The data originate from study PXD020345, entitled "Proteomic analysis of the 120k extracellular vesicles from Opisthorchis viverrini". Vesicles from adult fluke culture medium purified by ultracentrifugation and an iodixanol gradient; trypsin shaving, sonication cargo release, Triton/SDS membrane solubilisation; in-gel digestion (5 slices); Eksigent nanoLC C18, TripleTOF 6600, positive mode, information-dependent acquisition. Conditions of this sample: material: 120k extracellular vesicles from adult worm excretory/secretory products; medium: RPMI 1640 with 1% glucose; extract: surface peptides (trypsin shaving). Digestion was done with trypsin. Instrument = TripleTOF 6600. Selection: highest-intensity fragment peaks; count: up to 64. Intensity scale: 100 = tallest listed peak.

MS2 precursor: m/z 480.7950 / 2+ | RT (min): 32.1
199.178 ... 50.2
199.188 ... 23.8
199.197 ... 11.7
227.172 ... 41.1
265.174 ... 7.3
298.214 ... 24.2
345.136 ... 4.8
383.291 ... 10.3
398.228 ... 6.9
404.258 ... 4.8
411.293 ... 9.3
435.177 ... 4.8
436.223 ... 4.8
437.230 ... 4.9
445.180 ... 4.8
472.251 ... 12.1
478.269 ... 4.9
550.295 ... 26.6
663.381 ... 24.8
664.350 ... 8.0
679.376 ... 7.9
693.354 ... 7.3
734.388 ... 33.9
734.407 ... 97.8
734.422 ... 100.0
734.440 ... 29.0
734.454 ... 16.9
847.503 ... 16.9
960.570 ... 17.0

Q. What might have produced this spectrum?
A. IIAIEFVR
Confidence: probable, 95%

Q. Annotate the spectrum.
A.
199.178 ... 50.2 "a2+"
199.188 ... 23.8 "?"
199.197 ... 11.7 "?"
227.172 ... 41.1 "b2+"
265.174 ... 7.3 "?"
298.214 ... 24.2 "b3+"
345.136 ... 4.8 "?"
383.291 ... 10.3 "?"
398.228 ... 6.9 "?"
404.258 ... 4.8 "?"
411.293 ... 9.3 "b4+"
435.177 ... 4.8 "?"
436.223 ... 4.8 "?"
437.230 ... 4.9 "?"
445.180 ... 4.8 "?"
472.251 ... 12.1 "?"
478.269 ... 4.9 "?"
550.295 ... 26.6 "y4+"
663.381 ... 24.8 "y5+"
664.350 ... 8.0 "?"
679.376 ... 7.9 "?"
693.354 ... 7.3 "?"
734.388 ... 33.9 "?"
734.407 ... 97.8 "?"
734.422 ... 100.0 "y6+"
734.440 ... 29.0 "?"
734.454 ... 16.9 "?"
847.503 ... 16.9 "y7+"
960.570 ... 17.0 "?"

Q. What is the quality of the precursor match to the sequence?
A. The m/z should be 480.7975 in theory, so the error is -5.2 ppm.

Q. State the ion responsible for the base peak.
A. It is y6+ at m/z 734.422: the last 6 residues (AIEFVR), charge 1+.